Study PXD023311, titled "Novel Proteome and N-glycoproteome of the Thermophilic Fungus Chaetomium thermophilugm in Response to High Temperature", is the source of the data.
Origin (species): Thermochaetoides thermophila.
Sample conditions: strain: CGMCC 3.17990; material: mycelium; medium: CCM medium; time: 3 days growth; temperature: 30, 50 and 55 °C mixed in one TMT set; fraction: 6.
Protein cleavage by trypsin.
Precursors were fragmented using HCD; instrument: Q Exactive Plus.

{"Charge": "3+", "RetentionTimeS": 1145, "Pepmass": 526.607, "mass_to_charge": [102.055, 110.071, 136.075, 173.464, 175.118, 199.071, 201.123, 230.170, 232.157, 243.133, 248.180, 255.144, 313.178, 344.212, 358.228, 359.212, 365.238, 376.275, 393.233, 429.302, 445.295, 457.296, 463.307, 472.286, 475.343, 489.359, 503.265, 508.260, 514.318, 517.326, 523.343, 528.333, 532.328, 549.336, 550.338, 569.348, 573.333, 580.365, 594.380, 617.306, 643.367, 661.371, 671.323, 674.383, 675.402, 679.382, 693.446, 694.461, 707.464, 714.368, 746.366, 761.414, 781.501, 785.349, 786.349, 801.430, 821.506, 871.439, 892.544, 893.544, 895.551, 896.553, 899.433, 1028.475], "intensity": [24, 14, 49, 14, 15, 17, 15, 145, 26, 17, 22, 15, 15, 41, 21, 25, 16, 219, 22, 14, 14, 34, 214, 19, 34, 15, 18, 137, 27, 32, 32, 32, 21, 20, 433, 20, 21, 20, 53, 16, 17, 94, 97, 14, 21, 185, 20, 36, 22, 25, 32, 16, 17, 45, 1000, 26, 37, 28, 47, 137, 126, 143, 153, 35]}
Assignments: 376.275 (y(1)) | 463.307 (y(2)) | 232.157 (y(2)^2+) | 550.338 (y(3)) | 679.382 (y(4)) | 393.233 (b(1)) | 508.260 (b(2)) | 671.323 (b(3)) | 786.349 (b(4)) | 899.433 (b(5)) | 1028.475 (b(6)) | 445.295 (y(2)-H2O) | 532.328 (y(3)-H2O) | 661.371 (y(4)-H2O) | 365.238 (a(1)) | 871.439 (a(5)) | 243.133 (int(IE)) | 102.055 (immonium E) | 136.075 (immonium Y) | 230.170 (whole tag)
Top candidate: (tmt)-YDYDIESSK(tmt) (99%)
PTMs: a TMT 6/10/11-plex tag on the N-terminus and a TMT 6/10/11-plex tag on K9 | Molecular formula: C65[13C]8H110N12[15N]2O24 | Calculated monoisotopic mass: 1576.8026 Da | Backbone bonds with an ion: 8 of 8 | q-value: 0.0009 | Measured neutral mass: 1576.799 Da | Residues whose order the peaks leave open: none